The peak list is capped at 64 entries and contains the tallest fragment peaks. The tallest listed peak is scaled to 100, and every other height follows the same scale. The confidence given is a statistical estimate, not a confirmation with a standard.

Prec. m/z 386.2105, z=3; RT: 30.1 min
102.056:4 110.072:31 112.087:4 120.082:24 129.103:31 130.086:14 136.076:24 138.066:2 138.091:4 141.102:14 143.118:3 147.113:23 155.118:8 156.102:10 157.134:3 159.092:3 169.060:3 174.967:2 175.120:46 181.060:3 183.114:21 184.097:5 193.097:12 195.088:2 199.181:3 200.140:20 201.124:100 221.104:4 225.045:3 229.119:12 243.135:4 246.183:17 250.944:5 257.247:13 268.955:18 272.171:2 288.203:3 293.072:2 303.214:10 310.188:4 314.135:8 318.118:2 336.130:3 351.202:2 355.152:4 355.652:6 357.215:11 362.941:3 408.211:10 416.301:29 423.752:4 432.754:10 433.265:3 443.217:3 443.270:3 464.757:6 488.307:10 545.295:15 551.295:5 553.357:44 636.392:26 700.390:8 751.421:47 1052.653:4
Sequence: DLIDM(ox)HLKR [99%]
Modified residues: oxidation on M5
Explained intensity: 51%
Source protein: Class B acid phosphatase (aphA, A0A0B7GUH3)
Measured neutral mass: 1155.610 Da
Stretches of unproven order: D1-L2
Fragment matches:
- H immonium, 110.072
- R-NH3 immonium, 112.087
- y1, 175.120
- y3-NH3 2+, 200.140
- a2, 201.124
- b2, 229.119
- y2, 303.214
- y6 2+, 408.211
- y3, 416.301
- y7-CH4SO 2+, 432.754
- y7 2+, 464.757
- y4, 553.357
- y5-CH4SO, 636.392
- y5, 700.390
- y6-CH4SO, 751.421

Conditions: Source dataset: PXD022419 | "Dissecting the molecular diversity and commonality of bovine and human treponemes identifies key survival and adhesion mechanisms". Experimental condition: material: cell pellet. Proteolysis: trypsin. These spectra were measured on Q Exactive.